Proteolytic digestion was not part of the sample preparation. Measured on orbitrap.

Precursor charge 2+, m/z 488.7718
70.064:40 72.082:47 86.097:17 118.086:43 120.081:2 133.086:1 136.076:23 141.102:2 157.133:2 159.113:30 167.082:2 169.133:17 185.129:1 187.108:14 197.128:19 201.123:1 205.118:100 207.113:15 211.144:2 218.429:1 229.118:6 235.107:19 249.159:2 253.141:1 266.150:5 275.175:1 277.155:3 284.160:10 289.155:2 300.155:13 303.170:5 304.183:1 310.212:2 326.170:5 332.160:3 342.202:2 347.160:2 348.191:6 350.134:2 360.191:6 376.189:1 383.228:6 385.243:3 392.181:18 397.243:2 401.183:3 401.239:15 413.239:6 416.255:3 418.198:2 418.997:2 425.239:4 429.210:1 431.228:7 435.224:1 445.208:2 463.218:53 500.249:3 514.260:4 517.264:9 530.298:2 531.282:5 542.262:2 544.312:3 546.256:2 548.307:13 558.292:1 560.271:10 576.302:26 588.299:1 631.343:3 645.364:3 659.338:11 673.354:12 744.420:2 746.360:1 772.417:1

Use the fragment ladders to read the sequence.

A precursor at m/z 488.7718 with charge 2+ means a neutral mass of 975.529 Da.

y ions read from the C-terminal end; the starting point is water plus a proton (19.018):
y1 118.086: +99.068 = V
y2 205.118: +87.032 = S
y3 304.183: +99.065 = V
y4 401.239: +97.056 = P
End of the y ladder to MH+: 575.30 = an unassigned stretch

b ladder (N-terminus first), start = proton (1.007):
b2 235.107: +234.100 = a gap consistent with A + Y, or F + S, or H + P
b3 348.191: +113.084 = L/I
b4 463.218: +115.027 = D
b5 576.302: +113.084 = L/I
b6 673.354: +97.052 = P
b7 772.417: +99.063 = V
From the end of the b ladder to the whole peptide (MH+, less water): 186.11 = a gap consistent with S + V

Sequence with mass gaps: [gap 234.100]LDLPVSV. Leu and Ile weigh the same, so both are written L.

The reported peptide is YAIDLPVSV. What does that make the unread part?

The gap of 234.100 is YA, calculated 234.100.
Its calculated mass is 975.528 Da, and the precursor gives 975.529.

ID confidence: secure, 99%
Fragment ions: 118.09: y1; 205.12: y2; 304.18: y3; 401.24: y4; 235.11: b2; 348.19: b3; 463.22: b4; 576.30: b5; 673.35: b6; 772.42: b7; 187.11: y2-H2O; 383.23: y4-H2O; 445.21: b4-H2O; 558.29: b5-H2O; 207.11: a2; 435.22: a4; 548.31: a5; 645.36: a6; 157.13: internal-AI-CO; 169.13: internal-PV-CO; 185.13: internal-AI; 197.13: internal-PV; 201.12: internal-ID-CO; 211.14: internal-LP; 229.12: internal-ID; 266.15: internal-PVS-H2O; 284.16: internal-PVS; 300.16: internal-AID; 310.21: internal-LPV; 326.17: internal-DLP; 342.20: internal-IDL; 397.24: internal-LPVS; 413.24: internal-AIDL; 425.24: internal-DLPV; 70.06: imm P; 72.08: imm V; 86.10: imm L/I; 136.08: imm Y